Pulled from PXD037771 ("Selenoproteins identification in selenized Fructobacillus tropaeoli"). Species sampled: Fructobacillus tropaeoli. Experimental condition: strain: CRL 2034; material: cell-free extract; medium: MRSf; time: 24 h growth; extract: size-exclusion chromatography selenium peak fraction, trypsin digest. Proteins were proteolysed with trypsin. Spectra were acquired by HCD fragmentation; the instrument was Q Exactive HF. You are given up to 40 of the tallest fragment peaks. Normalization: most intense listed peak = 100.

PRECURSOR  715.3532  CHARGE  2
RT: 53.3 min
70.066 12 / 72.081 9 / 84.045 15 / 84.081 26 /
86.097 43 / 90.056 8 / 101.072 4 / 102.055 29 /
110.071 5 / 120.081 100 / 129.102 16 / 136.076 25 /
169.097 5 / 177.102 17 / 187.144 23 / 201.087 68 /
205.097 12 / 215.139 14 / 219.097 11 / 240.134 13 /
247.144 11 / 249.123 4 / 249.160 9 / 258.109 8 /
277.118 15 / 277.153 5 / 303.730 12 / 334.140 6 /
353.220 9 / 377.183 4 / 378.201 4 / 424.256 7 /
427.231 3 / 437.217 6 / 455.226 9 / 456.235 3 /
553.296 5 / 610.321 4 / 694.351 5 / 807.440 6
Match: KYYPAALAEGFEA
Assignment confidence: high, 90%
Modifications: none; Mass error: -0.5 ppm; Explained intensity: 79%; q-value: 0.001; Protein: Isoleucine--tRNA ligase (ileS, A0A3F3H804); Organism: Fructobacillus tropaeoli; Stretches of unproven order: K1-Y3, P4-A6, A8-F11
Marked peaks: {"y1": 90.056, "y2": 219.097, "b3": 455.226, "b6": 694.351, "b7": 807.440, "y2-H2O": 201.087, "b3-H2O": 437.217, "a3": 427.231, "internal PA": 169.097, "internal GF-CO": 177.102, "internal GF": 205.097, "internal PAA": 240.134, "internal FE-CO": 249.123, "internal AEG": 258.109, "internal FE": 277.118, "internal EGF": 334.140, "internal PAAL": 353.220, "internal PAALA": 424.256, "internal PAALAE": 553.296, "immonium P": 70.066, "immonium E-H2O": 84.045, "immonium K-NH3": 84.081, "immonium L/I": 86.097, "immonium E": 102.055, "immonium F": 120.081, "immonium Y": 136.076}